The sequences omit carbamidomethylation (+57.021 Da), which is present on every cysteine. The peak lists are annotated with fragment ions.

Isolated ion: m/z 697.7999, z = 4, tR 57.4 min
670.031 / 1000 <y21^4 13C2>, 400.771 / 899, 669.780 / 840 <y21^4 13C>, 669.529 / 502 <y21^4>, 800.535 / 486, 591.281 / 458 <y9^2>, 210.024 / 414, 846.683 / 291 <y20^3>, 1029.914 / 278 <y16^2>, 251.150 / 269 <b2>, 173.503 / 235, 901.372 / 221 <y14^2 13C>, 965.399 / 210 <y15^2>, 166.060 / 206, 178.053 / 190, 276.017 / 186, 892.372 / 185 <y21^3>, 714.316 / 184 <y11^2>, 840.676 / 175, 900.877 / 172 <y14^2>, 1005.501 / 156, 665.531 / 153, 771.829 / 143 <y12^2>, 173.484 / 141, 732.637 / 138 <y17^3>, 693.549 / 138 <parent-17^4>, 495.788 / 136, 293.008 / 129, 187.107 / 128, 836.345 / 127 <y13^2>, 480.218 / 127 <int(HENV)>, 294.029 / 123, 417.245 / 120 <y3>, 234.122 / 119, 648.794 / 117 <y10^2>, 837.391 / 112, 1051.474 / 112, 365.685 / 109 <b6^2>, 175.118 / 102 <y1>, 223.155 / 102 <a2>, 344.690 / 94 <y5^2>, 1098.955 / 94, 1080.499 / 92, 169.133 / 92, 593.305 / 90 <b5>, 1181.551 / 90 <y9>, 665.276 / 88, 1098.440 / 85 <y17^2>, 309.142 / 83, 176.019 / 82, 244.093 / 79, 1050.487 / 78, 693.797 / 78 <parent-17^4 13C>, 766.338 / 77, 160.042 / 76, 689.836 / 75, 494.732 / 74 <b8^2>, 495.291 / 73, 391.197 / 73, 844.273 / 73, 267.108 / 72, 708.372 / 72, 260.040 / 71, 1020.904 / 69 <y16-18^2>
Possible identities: {"IHENVHEEEEDMDSYQDRDLER": "99%"}
Mods: none
Elemental formula: C113H170N34O47S
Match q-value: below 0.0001
Organism: Mus musculus
Measured neutral mass: 2787.170 Da
Order taken from the database: E3-V5, S14-D17, R18-D19, L20-E21

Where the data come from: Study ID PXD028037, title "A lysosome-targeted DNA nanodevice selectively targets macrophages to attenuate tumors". The sample is from Mus musculus. Digestion protease: trypsin. The measurements used Orbitrap Fusion Lumos as the mass spectrometer and HCD for fragmentation.